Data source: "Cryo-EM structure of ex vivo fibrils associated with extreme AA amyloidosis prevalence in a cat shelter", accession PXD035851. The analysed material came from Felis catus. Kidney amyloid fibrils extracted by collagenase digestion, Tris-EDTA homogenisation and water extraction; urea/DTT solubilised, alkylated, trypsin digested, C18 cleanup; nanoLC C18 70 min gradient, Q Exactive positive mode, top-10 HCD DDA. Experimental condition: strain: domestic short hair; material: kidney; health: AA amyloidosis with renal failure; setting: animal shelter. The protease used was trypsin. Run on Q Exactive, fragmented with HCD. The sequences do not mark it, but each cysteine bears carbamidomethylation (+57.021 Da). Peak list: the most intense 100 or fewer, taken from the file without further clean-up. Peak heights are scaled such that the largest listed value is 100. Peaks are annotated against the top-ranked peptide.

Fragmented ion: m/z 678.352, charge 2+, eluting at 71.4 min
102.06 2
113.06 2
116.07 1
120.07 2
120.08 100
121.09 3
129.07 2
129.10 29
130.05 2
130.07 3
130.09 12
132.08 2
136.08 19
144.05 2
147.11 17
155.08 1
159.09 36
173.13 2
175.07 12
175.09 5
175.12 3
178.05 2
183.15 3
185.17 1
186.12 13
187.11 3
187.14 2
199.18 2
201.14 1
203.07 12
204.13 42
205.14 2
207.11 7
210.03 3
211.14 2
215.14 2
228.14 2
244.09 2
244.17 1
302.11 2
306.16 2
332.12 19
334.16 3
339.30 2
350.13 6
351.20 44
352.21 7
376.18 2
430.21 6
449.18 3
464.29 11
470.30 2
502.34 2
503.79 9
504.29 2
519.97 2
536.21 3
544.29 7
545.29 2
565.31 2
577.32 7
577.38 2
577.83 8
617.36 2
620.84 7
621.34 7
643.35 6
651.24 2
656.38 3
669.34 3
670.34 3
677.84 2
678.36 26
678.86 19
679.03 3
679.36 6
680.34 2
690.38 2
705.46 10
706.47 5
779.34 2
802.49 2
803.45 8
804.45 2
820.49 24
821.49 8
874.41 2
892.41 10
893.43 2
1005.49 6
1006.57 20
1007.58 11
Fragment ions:
m/z 120.08: imm. F
m/z 121.09: imm. F isotope
m/z 129.10: y1-H2O
m/z 130.09: y1-NH3
m/z 147.11: y1
m/z 159.09: imm. W
m/z 175.07: a2
m/z 186.12: y2-H2O
m/z 187.11: y2-NH3
m/z 203.07: b2
m/z 204.13: y2
m/z 205.14: y2 isotope
m/z 302.11: internal-WD
m/z 306.16: internal-FW-CO
m/z 332.12: b3-H2O
m/z 334.16: internal-FW
m/z 350.13: b3
m/z 351.20: y3
m/z 352.21: y3 isotope
m/z 430.21: internal-WDK
m/z 449.18: internal-FWD
m/z 464.29: y4
m/z 470.30: internal-DKLI
m/z 502.34: internal-KLIF
m/z 503.79: y8^2+
m/z 504.29: y8^2+ isotope
m/z 536.21: b4
m/z 577.32: y9^2+
m/z 577.83: y9^2+ isotope
m/z 620.84: y10^2+
m/z 621.34: y10^2+ isotope
m/z 651.24: b5
m/z 669.34: precursor-H2O^2+
m/z 678.36: precursor^2+
m/z 678.86: precursor^2+ isotope
m/z 679.36: precursor^2+ 2nd isotope
m/z 705.46: y6
m/z 706.47: y6 isotope
m/z 779.34: b6
m/z 802.49: y7-H2O
m/z 820.49: y7
m/z 821.49: y7 isotope
m/z 874.41: b7-H2O
m/z 892.41: b7
m/z 1006.57: y8
m/z 1007.58: y8 isotope
Peptide call: DSFWDKLIFGK
P(correct): 0.99
Other candidates: none in contention
Elemental formula: C66H94N14O17
Intensity explained: 81%
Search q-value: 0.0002
Protein: Long-chain-fatty-acid--CoA ligase (ACSL5, A0ABI7W132)
Position in protein: 447-457